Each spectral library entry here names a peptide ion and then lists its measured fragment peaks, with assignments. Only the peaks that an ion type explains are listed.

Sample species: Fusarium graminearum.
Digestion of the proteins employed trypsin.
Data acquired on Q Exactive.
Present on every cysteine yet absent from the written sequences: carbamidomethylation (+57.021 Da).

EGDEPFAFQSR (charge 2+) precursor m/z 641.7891
852.439/100 = y7+
608.317/46 = y5+
537.280/31 = y4+
284.088/30 = b3-H2O+
755.386/29 = y6+
102.056/23 = a1+
426.723/21 = y7++
217.134/18 = internal PF-CO
245.077/17 = internal DE
120.081/13 = Imm-F
390.210/13 = y3+
302.099/12 = b3+
245.129/12 = internal PF
175.119/11 = y1+
262.152/10 = y2+
169.061/9 = b2-H2O+
316.166/7 = internal PFA
227.103/6 = internal EP
413.131/5 = b4-H2O+
835.412/5 = y7-NH3+
981.481/5 = y8+
173.056/4 = internal GD
510.187/4 = b5-H2O+
963.472/4 = y8-H2O+
373.184/4 = y3-NH3+
342.131/3 = internal DEP
101.072/3 = Imm-Q
591.286/3 = y5-NH3+
1096.509/3 = y9+
209.093/2 = internal EP-H2O
431.143/2 = b4+
403.148/2 = a4+
159.077/2 = a2+
187.072/2 = b2+
463.236/2 = internal PFAF
P(correct): 0.99

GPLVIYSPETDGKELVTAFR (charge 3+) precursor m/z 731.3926
268.166/100 = b3+
155.082/89 = b2+
775.398/84 = y14++
339.240/59 = a4+
1020.585/55 = y9+
1462.758/53 = y13+
856.931/52 = y15++
913.974/51 = y16++ M+1
1236.660/42 = y11+
913.477/41 = y16++
835.469/40 = y7+
367.234/33 = b4+
240.171/29 = a3+
706.427/28 = y6+
1135.613/25 = y10+
494.272/24 = y4+
593.342/22 = y5+
227.103/21 = internal PE
1549.803/20 = y14+
618.836/20 = y11++
185.165/18 = internal LV-CO
443.178/17 = internal PETD
249.161/16 = internal IY-CO
213.160/16 = internal LV
962.999/16 = y17++
722.883/15 = y13-H2O++
766.895/14 = y14-H2O++ M+1
1365.705/14 = y12+
766.392/13 = y14-H2O++
183.150/13 = internal PL-CO
277.156/13 = internal IY
211.144/13 = internal PL
452.324/12 = a5+
251.103/11 = internal YS
175.120/11 = y1+
683.354/11 = y12++
848.416/10 = y15-NH3++
250.157/10 = b3-H2O+
480.320/9 = b5+
199.108/9 = internal PE-CO
185.092/9 = internal SP
393.225/8 = y3+
364.186/8 = internal IYS
628.295/8 = internal PETDGK
847.924/7 = y15-H2O++
P(correct): 0.99

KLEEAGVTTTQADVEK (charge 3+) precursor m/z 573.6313
628.332/100 = b6+
727.401/91 = b7+
790.395/90 = y7+
561.290/85 = y5+
129.103/70 = y1-H2O+
689.349/64 = y6+
891.447/50 = y8+
375.225/40 = y3+
672.324/37 = y6-NH3+
258.145/33 = y2-H2O+
215.140/30 = internal LE-CO
147.113/30 = y1+
185.092/30 = internal TT-H2O
130.087/28 = y1-NH3+
276.156/28 = y2+
490.251/27 = y4+
699.408/26 = a7+
810.443/25 = b8-H2O+
992.497/24 = y9+
911.492/18 = b9-H2O+
571.312/18 = b5+
828.446/17 = b8+
230.115/17 = internal TQ
203.103/17 = internal TT
610.326/16 = b6-H2O+
671.335/15 = y6-H2O+
175.108/15 = internal TT-CO
286.140/13 = internal ADV
709.390/13 = b7-H2O+
405.722/13 = b8-H2O++
500.271/13 = b4+
200.103/13 = internal QA
157.098/12 = internal GV
416.178/12 = internal TQAD
414.727/11 = b8++
315.129/11 = internal QAD
243.134/9 = internal LE
414.198/9 = internal QADV
506.771/9 = b10-H2O++
456.246/9 = b9-H2O++
242.186/9 = b2+
371.229/9 = b3+
330.130/8 = internal EEA
772.389/8 = y7-H2O+
P(correct): 0.99

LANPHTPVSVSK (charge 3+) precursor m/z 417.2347
157.134/100 = a2+
616.369/100 = y6+
235.119/98 = internal PH
234.145/79 = y2+
467.263/74 = y9-H2O++
717.418/68 = y7+
129.103/59 = y1-H2O+
185.129/53 = b2+
476.268/52 = y9++
110.072/52 = Imm-H
147.113/46 = y1+
427.741/46 = y8++
420.247/39 = y4+
239.114/35 = internal HT
130.087/31 = y1-NH3+
186.088/24 = internal AN
216.135/22 = y2-H2O+
207.124/18 = internal PH-CO
284.161/17 = internal PVS
854.473/17 = y8+
699.407/17 = y7-H2O+
951.525/16 = y9+
836.469/15 = y8-H2O+
568.807/12 = y11++
336.166/12 = internal PHT
333.213/11 = y3+
197.129/11 = internal PV
519.315/11 = y5+
169.134/11 = internal PV-CO
187.108/10 = internal VS
87.056/9 = Imm-N
559.805/9 = y11-H2O++
700.384/8 = y7-NH3+
373.209/8 = internal VSVS
211.119/8 = internal HT-CO
524.776/7 = y10-NH3++
383.232/7 = internal PVSV
308.689/7 = y6++
199.109/7 = internal TP
267.147/6 = b5++
159.113/6 = internal VS-CO
P(correct): 0.99

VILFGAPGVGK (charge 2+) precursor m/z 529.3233
86.097/100 = Imm-L/I
185.165/82 = a2+
457.278/71 = y5+
213.160/58 = b2+
585.338/30 = y7+
732.406/25 = y8+
845.488/24 = y9+
199.181/23 = internal IL-CO
120.081/19 = Imm-F
233.166/15 = internal LF-CO
204.135/9 = y2+
227.176/9 = internal IL
326.243/7 = b3+
129.103/6 = y1-H2O+
254.151/5 = internal PGV
318.183/5 = internal LFG
147.113/5 = y1+
84.081/4 = Imm-K-NH3
130.086/4 = y1-NH3+
155.082/4 = internal PG
303.203/4 = y3+
261.160/4 = internal LF
311.170/3 = internal PGVG
360.225/3 = y4+
P(correct): 0.99